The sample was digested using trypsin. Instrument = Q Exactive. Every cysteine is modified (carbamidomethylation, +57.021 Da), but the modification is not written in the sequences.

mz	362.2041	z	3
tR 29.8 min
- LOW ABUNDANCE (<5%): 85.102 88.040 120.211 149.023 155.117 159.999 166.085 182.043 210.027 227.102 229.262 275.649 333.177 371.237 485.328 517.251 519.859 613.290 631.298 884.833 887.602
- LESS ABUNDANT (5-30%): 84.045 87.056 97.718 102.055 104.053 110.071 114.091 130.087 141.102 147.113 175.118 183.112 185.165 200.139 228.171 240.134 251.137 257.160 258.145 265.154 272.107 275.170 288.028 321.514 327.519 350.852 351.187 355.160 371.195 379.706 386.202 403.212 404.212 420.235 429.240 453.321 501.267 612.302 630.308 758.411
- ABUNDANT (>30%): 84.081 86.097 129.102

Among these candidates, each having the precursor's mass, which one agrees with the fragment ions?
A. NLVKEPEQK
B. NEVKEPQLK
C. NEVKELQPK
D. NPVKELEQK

Answer A: NLVKEPEQK. Number of matched b and y ions: 9 for A, 1 for B, 1 for C and 3 for D.

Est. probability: 99%
Interpreted peaks: 147.113 = y1 | 275.170 = y2 | 404.212 = y3 | 501.267 = y4 | 251.137 = y4²⁺ | 630.308 = y5 | 758.411 = y6 | 379.706 = y6²⁺ | 429.240 = y7²⁺ | 129.102 = y1-H2O | 130.087 = y1-NH3 | 257.160 = y2-H2O | 258.145 = y2-NH3 | 386.202 = y3-H2O | 612.302 = y5-H2O | 371.195 = y6-NH3²⁺ | 420.235 = y7-H2O²⁺ | 87.056 = a1 | 200.139 = a2 | 355.160 = int PEQ | 84.045 = E-H2O immonium | 84.081 = K-NH3 immonium | 86.097 = L/I immonium | 102.055 = E immonium